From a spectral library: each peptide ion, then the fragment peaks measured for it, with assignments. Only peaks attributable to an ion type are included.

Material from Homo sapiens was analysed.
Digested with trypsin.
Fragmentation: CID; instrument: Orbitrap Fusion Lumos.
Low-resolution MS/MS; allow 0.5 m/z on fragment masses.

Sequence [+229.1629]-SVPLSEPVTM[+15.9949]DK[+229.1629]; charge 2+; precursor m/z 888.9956
317.24 : 19.0 (b1);
376.31 : 34.1 (y1);
388.32 : 17.4 (a2);
416.31 : 57.1 (b2);
626.47 : 12.0 (b4);
842.57 : 57.4 (b6);
879.95 : 17.7 (precursor-H2O(2+));
935.55 : 50.9 (y6);
1038.72 : 9.9 (b8);
1151.59 : 15.0 (y8);
1361.79 : 100.0 (y10);
1401.82 : 42.4 (b11);
1460.83 : 9.2 (y11)
Probability correct: 99%